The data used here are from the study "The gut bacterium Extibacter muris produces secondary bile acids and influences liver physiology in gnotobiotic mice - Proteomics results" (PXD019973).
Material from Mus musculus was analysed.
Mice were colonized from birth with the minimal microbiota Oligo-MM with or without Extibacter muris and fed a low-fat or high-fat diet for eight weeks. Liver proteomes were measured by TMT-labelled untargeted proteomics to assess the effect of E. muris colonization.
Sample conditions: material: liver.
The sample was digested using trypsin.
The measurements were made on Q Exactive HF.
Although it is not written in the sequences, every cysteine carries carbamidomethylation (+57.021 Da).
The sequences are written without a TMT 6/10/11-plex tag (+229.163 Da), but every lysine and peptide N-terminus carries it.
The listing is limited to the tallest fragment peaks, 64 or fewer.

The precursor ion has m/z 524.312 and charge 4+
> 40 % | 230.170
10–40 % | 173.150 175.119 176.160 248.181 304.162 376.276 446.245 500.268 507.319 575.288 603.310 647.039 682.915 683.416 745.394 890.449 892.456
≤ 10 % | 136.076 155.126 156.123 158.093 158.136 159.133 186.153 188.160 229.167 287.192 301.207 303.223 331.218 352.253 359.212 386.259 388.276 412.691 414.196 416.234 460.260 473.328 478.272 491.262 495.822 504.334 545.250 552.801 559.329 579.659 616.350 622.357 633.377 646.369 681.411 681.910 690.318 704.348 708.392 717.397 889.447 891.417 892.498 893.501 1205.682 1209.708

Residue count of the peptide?
Residues: 10.

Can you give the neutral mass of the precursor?
The calculation (m/z − 1.00728) × 4 returns 2093.219 Da.

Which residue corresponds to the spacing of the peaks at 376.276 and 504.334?
A difference of 128.058 is observed; it matches glutamine (Q), residue mass 128.059.

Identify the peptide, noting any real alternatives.
  TEN[Deamidated]GKDKEQK: high

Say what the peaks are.
230.170 [whole tag], 303.223 [a1], 331.218 [b1], 376.276 [y1], 460.260 [b2], 495.822 [y4 2+], 504.334 [y2], 507.319 [y7 3+], 552.801 [b6 2+], 575.288 [b3], 616.350 [y3-NH3], 633.377 [y3]

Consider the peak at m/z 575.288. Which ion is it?
The identity of the m/z 575.288 peak is b3: the first 3 residues (TEN), charge 1+.